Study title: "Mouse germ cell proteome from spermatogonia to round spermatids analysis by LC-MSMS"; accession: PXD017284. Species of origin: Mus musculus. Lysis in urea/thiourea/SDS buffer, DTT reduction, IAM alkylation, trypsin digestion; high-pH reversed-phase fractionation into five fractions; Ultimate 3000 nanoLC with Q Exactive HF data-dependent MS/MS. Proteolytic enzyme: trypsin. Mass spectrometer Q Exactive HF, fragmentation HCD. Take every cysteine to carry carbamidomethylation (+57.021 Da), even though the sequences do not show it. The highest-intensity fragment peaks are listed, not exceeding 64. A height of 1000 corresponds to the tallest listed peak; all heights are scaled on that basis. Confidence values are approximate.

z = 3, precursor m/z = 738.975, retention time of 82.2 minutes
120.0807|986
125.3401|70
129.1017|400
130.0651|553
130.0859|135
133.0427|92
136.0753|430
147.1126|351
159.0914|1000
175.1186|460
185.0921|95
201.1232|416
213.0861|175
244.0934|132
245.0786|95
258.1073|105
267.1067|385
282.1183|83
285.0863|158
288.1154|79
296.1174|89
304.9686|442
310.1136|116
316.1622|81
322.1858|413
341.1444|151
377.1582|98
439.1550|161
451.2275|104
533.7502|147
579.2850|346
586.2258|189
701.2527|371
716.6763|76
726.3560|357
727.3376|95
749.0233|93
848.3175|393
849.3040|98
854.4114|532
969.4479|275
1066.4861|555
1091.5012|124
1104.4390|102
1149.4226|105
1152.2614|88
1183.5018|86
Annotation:
175.12,y1
322.19,y2
451.23,y3
579.29,y4
726.36,y5
854.41,y6
969.45,y7
1066.49,y8
533.75,y8 2+
310.11,b3
439.16,b4
586.23,b5
701.25,b6
848.32,b7
1149.42,b9
282.12,a3
185.09,internal-DP-CO
213.09,internal-DP
244.09,internal-DQ
258.11,internal-QE
267.11,internal-HE
341.14,internal-PDQ
120.08,F immonium
159.09,W immonium
Best hit: N(deam)GHEFDFWDPDQFQEFR - strong
Molecular formula: C102H127N25O32
Calculated mass: 2213.9079 Da
Share of listed intensity explained: 64%
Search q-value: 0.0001
Observed mass: 2213.903 Da
Order not shown by the fragments: N1-H3, W8-D9